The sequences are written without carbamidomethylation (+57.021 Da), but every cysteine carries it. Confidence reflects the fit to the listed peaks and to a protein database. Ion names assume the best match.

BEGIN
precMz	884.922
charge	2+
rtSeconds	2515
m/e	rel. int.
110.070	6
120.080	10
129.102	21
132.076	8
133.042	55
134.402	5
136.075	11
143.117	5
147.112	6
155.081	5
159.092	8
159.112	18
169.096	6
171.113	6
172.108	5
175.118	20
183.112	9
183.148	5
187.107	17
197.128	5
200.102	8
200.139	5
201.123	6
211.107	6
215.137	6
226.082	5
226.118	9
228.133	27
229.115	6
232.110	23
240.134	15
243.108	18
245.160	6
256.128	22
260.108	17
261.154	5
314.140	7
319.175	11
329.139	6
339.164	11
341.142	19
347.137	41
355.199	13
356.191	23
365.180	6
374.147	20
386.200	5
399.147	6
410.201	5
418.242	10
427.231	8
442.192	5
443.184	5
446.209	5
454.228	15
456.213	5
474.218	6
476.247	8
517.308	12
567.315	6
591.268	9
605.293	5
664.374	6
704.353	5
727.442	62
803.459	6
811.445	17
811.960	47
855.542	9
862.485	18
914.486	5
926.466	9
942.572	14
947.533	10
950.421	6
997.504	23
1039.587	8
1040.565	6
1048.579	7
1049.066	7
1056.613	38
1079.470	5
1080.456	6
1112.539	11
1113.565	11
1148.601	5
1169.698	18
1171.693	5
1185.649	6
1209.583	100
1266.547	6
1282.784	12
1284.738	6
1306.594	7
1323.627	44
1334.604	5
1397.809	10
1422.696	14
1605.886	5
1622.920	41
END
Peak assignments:
1209.583  y11
133.042  immonium C(cam)
1323.627  y12
347.137  b3
997.504  y9
175.118  y1
374.147  int(CVN)
159.112  a2
187.107  b2
811.445  y7
1422.696  y13
517.308  y5
319.175  y3
1112.539  y10
120.080  immonium F
418.242  y4
926.466  y8
1306.594  y12-NH3
399.147  int(PDAD)
169.096  b2-H2O
664.374  y6
446.209  b4
605.293  y11 2+
Best candidate: SVCVNPDADFFVVGSR, 0.99
Chemical formula: C77H117N21O25S
Intensity explained: 36%
Bond coverage: 13 of 15
Precursor neutral mass: 1767.829 Da
Probably mixed in: LNQAESDGLTPQDLINSKPISAAIR/3 at m/z 884.47, with b2 228.133, b3 356.191, b4 427.231, y7 727.442, y8 855.542, y9 942.572, y10 1056.613, y11 1169.698, y12 1282.784, y13 1397.809, y15 1622.920

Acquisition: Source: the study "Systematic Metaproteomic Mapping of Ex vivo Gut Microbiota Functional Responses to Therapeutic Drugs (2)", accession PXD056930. Conditions of this sample: organism: human gut metagenome; material: feces (ex vivo cultured gut microbiota). Proteins were digested with trypsin. Instrument: Orbitrap Exploris 480; fragmentation: HCD.